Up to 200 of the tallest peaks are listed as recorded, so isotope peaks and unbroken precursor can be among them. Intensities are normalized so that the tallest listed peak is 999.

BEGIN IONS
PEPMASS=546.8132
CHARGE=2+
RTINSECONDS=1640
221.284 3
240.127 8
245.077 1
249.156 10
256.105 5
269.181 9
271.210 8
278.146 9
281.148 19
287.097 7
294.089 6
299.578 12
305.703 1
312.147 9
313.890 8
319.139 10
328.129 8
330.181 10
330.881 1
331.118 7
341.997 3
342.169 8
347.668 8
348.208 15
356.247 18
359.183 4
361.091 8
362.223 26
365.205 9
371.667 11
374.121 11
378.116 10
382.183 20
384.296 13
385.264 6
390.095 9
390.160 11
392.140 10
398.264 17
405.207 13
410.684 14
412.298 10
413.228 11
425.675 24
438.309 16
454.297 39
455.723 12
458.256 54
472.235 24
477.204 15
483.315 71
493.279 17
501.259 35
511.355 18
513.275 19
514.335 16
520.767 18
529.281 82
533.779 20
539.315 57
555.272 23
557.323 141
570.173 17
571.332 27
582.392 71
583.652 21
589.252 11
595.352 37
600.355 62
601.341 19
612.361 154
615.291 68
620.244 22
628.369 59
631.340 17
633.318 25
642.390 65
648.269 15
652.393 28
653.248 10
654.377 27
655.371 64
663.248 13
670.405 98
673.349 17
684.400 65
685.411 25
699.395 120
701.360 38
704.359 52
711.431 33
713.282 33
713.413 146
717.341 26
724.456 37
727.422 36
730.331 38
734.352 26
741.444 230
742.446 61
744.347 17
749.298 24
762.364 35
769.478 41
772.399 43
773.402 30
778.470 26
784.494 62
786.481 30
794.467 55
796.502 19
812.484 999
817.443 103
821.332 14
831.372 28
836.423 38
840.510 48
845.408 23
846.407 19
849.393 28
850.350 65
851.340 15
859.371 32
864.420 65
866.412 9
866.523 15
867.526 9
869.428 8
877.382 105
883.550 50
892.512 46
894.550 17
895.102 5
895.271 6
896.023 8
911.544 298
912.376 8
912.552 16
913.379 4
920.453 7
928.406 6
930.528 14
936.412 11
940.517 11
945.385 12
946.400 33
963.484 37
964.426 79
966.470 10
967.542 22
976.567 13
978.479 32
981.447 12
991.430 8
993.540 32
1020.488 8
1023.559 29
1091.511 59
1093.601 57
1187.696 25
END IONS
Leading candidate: VTEKVLAAVY 99%
Molecular formula: C51H85N11O15
Precursor error: -9.9 ppm
Intensity explained: 38%
Bond coverage: 8 of 9
Residues the ladder does not order: E3-K4
Fragment assignments:
- y2, 281.148
- y8, 892.512
- y9, 993.540
- b4, 458.256
- b5, 557.323
- b6, 670.405
- b7, 741.444
- b8, 812.484
- b9, 911.544
- y4-H2O, 405.207
- b3-H2O, 312.147
- b5-H2O, 539.315
- b6-H2O, 652.393
- b7-H2O^2+, 362.223
- b8-H2O, 794.467
- a8, 784.494
- a9, 883.550
- internal-TEK, 359.183
- b7 M+1, 742.446
- b9 M+1, 912.552
Further peaks fit a co-eluting peptide: TEDHVMHLL [z=2] - y4 513.275, b6 713.282, b7 850.350, y7 864.420

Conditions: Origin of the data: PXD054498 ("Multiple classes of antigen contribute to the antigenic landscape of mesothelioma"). The sample derives from Homo sapiens. Experimental condition: material: pleural effusion cells; clinical group: epithelioid malignant pleural mesothelioma; extract: HLA class I peptides (W6/32 immunoprecipitation). No digest: the peptides were measured without adding a protease. The data come from Bruker Daltonics timsTOF series.